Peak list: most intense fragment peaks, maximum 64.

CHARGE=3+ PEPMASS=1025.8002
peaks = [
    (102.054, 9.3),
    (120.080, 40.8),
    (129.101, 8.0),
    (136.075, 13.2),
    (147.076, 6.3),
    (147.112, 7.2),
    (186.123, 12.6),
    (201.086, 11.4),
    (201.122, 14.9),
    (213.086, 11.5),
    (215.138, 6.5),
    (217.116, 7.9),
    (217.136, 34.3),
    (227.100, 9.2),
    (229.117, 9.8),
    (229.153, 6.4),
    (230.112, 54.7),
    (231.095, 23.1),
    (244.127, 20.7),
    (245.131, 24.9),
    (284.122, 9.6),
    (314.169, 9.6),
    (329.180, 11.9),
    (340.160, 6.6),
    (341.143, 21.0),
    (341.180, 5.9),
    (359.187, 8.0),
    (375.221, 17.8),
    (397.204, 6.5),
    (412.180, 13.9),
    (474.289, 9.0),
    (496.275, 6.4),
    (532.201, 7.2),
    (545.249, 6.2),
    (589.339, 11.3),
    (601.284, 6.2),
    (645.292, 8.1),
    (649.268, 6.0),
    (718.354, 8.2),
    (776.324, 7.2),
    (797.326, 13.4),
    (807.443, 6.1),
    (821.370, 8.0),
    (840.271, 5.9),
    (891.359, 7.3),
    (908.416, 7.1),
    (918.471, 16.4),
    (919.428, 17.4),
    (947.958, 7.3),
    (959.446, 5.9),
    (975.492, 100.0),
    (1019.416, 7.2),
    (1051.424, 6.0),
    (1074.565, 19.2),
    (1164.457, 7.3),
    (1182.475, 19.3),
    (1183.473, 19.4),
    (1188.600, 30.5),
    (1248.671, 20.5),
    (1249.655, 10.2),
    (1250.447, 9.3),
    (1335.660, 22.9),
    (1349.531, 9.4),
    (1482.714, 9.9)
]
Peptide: MIVDGEMDQYPENAFFNVGSIDEVVEK
Estimated probability: 0.99
Alternative assignments: n/a
Monoisotopic mass: 3074.3889 Da; Intensity explained: 59%; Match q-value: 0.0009; Taxon: Blautia producta; Neutral mass: 3074.379 Da; Residues the ladder does not order: M1-I2, V3-E6, P11-A14, S20-I21, D22-E23, V25-E26
Matched peaks: 102.054 [imm. E], 120.080 [imm. F], 129.101 [y1-H2O], 136.075 [imm. Y], 147.112 [y1], 201.122 [SI internal], 217.136 [a2], 227.100 [PE internal], 229.117 [ID internal], 244.127 [VGS internal], 245.131 [b2], 341.143 [PEN internal], 375.221 [y3], 412.180 [PENA internal], 474.289 [y4], 645.292 [b6], 718.354 [y6], 776.324 [b7], 891.359 [b8], 918.471 [y8], 975.492 [y9], 1019.416 [b9], 1074.565 [y10], 1164.457 [b10-H2O], 1182.475 [b10], 1183.473 [b10 isotope], 1188.600 [y11], 1335.660 [y12], 1482.714 [y13]

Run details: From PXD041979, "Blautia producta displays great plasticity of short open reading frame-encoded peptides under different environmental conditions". Sample species: Blautia producta ATCC 27340 = DSM 2950. The digestion used trypsin. Fragmentation by HCD.